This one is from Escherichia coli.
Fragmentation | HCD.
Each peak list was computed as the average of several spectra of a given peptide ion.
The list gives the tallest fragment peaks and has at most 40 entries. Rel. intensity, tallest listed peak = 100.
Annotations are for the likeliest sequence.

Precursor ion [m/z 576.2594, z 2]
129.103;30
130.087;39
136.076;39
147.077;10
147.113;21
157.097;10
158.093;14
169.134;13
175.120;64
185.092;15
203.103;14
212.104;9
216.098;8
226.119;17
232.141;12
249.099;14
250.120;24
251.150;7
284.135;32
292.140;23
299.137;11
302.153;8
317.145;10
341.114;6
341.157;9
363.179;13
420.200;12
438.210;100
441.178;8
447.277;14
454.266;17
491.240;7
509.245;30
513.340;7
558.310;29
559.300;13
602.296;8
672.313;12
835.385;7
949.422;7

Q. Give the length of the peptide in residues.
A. A total of 10 residues.

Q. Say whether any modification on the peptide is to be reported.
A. No, there is none to report.

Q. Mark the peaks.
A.
ion	m/z
Y immonium	136.08
y1	147.08
b2-H2O	185.09
b2	203.10
internal-APG	226.12
y2	284.14
internal-PGH	292.14
b3-H2O	299.14
b3	317.15
y3	341.16
internal-APGH	363.18
y4-H2O	420.20
y4	438.21
internal-NYY	441.18
y5	509.25
y6	672.31
y7	835.39
y8	949.42

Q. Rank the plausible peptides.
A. TTNYYAPGHQ
Posterior probability: 0.99

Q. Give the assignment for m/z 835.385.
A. mz=835.385; ion=y7; description=the last 7 residues (YYAPGHQ), charge 1+

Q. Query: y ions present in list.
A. y1, y2, y3, y4, y5, y6, y7 and y8.